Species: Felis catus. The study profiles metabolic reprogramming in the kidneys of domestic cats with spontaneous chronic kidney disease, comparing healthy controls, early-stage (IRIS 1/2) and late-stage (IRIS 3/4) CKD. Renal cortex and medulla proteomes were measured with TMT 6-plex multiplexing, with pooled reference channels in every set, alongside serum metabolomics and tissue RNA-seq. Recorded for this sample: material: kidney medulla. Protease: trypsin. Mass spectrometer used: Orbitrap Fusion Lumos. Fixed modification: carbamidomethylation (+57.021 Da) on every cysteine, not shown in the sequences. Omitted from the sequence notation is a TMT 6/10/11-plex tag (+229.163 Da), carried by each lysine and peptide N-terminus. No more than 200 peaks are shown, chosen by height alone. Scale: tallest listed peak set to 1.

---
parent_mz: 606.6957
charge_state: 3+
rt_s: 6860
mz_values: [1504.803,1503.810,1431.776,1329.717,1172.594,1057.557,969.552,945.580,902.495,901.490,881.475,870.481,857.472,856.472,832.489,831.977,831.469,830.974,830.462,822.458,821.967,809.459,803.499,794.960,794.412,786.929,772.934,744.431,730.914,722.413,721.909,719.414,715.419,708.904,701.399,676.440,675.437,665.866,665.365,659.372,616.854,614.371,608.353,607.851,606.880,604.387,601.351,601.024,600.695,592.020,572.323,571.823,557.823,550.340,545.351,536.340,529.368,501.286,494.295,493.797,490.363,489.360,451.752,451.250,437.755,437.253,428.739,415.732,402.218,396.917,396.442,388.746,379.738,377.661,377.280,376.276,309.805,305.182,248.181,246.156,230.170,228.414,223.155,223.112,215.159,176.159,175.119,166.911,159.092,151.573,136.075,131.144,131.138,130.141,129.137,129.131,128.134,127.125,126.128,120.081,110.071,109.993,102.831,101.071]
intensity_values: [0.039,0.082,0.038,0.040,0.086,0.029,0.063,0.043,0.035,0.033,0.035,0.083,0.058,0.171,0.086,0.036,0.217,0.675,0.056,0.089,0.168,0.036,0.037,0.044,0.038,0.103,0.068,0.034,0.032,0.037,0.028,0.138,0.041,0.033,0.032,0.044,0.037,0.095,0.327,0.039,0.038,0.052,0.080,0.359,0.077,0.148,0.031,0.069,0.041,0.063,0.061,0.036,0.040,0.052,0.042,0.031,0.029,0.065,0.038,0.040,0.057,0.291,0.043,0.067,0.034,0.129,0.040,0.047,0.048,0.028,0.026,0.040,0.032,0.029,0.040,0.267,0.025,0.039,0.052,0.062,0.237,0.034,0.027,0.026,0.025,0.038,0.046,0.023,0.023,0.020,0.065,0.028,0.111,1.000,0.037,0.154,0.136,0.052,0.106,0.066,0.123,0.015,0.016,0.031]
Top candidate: TTIGRDLIDDLK (high)
Explained intensity: 50%
Cleavages seen: 9 of 11
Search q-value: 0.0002
From protein: Annexin (ANXA5, A0ABI7ZFW7)
Residues: 79-90
Peak annotations: 126.128 = reporter ion | 127.125 = reporter ion | 128.134 = reporter ion | 129.131 = reporter ion | 129.137 = reporter ion | 130.141 = reporter ion | 131.138 = reporter ion | 131.144 = reporter ion | 230.170 = cleaved tag | 376.276 = y1 | 377.280 = y1 M+1 | 379.738 = b5(2+) | 428.739 = b6-17(2+) | 437.253 = b6(2+) | 437.755 = b6(2+) M+1 | 489.360 = y2 | 490.363 = y2 M+1 | 493.797 = b7(2+) | 494.295 = b7(2+) M+1 | 545.351 = b3 | 550.340 = b8(2+) | 600.695 = prec-18(3+) | 601.024 = prec-17(3+) | 604.387 = y3 | 665.365 = b10(2+) | 665.866 = b10(2+) M+1 | 701.399 = y4-18 | 719.414 = y4 | 721.909 = b11(2+) | 722.413 = b11(2+) M+1 | 744.431 = y11(2+) | 832.489 = y5 | 856.472 = b6-17 | 857.472 = b6-17 M+1 | 945.580 = y6 | 969.552 = b7-17 | 1329.717 = b10